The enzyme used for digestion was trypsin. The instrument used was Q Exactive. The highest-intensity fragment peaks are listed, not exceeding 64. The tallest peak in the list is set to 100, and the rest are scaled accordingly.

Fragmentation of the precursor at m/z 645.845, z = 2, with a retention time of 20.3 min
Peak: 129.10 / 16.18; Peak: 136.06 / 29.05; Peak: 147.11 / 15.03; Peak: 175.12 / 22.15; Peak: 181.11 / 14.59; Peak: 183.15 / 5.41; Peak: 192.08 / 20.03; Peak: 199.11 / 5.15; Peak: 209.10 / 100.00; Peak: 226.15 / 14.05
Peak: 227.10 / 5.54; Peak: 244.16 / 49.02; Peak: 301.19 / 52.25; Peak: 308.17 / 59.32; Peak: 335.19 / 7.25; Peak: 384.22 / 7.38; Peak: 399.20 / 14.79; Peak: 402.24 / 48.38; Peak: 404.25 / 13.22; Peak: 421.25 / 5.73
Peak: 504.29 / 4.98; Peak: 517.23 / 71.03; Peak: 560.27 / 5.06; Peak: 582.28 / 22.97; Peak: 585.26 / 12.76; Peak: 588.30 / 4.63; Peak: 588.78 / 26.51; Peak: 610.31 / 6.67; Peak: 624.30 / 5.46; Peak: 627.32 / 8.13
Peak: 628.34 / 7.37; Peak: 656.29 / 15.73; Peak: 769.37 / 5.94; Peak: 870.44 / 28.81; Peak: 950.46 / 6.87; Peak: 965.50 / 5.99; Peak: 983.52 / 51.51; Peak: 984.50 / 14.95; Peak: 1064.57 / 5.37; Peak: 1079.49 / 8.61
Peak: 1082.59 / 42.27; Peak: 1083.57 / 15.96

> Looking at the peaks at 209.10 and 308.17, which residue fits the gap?
It works out to 99.07, which fits valine (V) (residue mass 99.07).

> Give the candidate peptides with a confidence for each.
1. AHVLTIAGEHDK (0.99)

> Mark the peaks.
y1 (147.11), y3 (399.20), y5 (585.26), y6 (656.29), y7 (769.37), y8 (870.44), y9 (983.52), y10 (1082.59), b2 (209.10), b3 (308.17), b4 (421.25), y1-H2O (129.10), y9-H2O (965.50), y10-H2O (1064.57), b5-H2O (504.29), a2 (181.11)

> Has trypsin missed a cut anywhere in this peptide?
There are none.